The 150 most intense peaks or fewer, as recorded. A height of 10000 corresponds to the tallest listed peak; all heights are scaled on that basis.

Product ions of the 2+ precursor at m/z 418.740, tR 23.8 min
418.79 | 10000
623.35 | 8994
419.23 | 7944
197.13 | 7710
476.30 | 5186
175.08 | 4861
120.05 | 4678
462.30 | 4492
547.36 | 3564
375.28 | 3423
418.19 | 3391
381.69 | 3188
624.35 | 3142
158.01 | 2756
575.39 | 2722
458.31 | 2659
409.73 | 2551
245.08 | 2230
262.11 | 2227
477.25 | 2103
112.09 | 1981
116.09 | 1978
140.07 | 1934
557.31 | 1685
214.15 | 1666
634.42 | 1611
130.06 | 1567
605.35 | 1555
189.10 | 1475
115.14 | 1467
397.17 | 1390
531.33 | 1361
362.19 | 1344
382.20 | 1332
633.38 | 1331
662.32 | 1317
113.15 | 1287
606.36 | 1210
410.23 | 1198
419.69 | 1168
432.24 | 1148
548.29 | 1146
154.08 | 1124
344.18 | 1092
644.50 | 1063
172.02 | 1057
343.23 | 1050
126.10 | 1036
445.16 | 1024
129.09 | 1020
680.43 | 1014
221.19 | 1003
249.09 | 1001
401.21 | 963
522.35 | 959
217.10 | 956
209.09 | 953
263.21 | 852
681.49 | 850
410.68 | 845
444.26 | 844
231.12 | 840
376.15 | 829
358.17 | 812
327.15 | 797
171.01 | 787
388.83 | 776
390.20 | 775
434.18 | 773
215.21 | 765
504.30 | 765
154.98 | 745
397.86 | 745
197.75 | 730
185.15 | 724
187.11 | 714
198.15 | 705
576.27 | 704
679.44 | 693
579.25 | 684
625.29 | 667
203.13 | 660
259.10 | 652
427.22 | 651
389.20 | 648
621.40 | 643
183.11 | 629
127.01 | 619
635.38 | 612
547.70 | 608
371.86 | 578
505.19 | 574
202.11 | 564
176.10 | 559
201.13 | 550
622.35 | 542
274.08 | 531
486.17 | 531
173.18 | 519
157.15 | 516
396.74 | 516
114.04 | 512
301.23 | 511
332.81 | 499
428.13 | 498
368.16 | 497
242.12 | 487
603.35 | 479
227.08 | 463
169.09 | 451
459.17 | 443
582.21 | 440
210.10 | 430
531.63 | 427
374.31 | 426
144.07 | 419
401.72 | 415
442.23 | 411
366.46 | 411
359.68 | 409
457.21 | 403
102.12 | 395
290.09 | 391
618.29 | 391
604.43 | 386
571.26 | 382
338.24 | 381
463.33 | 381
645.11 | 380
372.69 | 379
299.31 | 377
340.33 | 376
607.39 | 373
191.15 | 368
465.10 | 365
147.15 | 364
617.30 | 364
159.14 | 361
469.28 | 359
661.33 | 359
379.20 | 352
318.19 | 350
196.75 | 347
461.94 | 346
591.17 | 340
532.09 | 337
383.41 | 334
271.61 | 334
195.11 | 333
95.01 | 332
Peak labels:
  623.35 y5
  197.13 b2-NH3
  476.30 y4
  175.08 y1
  120.05 immonium F
  462.30 b4
  375.28 y3
  624.35 y5 isotope
  575.39 b5
  458.31 y4-H2O
  409.73 p-H2O 2+
  262.11 y2
  477.25 y4 isotope
  557.31 b5-H2O
  214.15 b2
  605.35 y5-H2O
  662.32 b6
  344.18 b3-NH3
  343.23 b3-H2O
  444.26 b4-H2O
  376.15 y3 isotope
  576.27 b5 isotope
  157.15 y1-H2O
  459.17 y4-H2O isotope
  463.33 b4 isotope
Assignment: GRFTISR
Assignment confidence: fairly confident
Mods: none | Chemical formula: C36H61N13O10 | Calculated mass: 835.4664 Da | Backbone bonds with an ion: 5 of 6 | Observed mass: 835.465 Da | Residues whose order the peaks leave open: G1-R2

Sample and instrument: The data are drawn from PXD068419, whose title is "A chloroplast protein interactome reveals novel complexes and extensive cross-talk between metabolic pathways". Organism(s): Chlamydomonas reinhardtii. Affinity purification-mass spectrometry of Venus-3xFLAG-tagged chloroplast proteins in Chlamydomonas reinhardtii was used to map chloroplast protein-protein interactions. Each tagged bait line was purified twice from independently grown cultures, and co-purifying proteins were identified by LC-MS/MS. Sample details: material: cells; genotype: expressing Venus-3xFLAG-tagged chloroplast protein; treatment: anti-FLAG affinity purification; medium: TP medium, air bubbling, 150 umol photons m-2 s-1 light; extract: FLAG pull-down eluate, in-gel tryptic digest. The proteins underwent trypsin digestion. Instrument: Orbitrap Fusion Lumos. Fragment masses are of low resolution, good to about 0.5 m/z.